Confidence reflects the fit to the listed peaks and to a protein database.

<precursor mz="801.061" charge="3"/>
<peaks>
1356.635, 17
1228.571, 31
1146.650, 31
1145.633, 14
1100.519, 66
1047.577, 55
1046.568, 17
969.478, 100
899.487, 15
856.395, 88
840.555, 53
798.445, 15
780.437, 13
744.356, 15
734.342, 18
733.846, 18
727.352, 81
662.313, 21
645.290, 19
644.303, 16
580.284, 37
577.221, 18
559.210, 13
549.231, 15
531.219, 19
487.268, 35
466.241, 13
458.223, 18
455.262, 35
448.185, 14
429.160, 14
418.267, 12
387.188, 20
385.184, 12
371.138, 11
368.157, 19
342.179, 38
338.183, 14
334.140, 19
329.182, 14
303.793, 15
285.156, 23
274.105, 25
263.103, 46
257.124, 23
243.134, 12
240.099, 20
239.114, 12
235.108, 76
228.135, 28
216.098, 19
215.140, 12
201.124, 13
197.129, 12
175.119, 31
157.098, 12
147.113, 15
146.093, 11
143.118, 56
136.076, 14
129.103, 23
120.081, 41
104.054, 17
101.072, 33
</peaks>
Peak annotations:
  175.12 y1 +R
  338.18 y2 +Y
  466.24 y3 +Q
  580.28 y4 +N
  727.35 y5 +F
  856.40 y6 +E
  969.48 y7 +L
  1100.52 y8 +M
  1228.57 y9 +Q
  1356.64 y10 +Q
  263.10 b2 +DF
  334.14 b3 +A
  448.19 b4 +N
  549.23 b5 +T
  662.31 b6 +L
  733.85 y11-H2O++
  734.34 y11-NH3++
  531.22 b5-H2O
  644.30 b6-H2O
  645.29 b6-NH3
  744.36 b7-NH3
  235.11 a2
  129.10 internal VG-CO
  157.10 internal VG
  197.13 internal TL-H2O
  215.14 internal TL
  216.10 internal NT
  228.14 internal VQ
  243.13 internal LE
  257.12 internal QQ
  285.16 internal GVQ
  329.18 internal NTL
  385.18 internal QQQ
  101.07 imm. Q
  104.05 imm. M
  120.08 imm. F
  136.08 imm. Y
Top candidate: DFANTLVGVQQQMLEFNQYR
Estimated confidence: near certain
Modified residues: none; Chemical formula: C106H161N29O33S; Intensity explained: 64%; Protein match: Spectrin beta chain (LOC116290061, A0A6P8HCV3); Residues: 366-385; Order not fixed by the main ion series: D1-F2, V7-Q10

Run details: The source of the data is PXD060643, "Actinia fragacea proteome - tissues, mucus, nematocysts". The specimen is from Actinia fragacea. The sample: extract: SDT buffer protein extract, trypsin digest. Protein cleavage by trypsin. Spectra were recorded on Q Exactive HF using HCD fragmentation.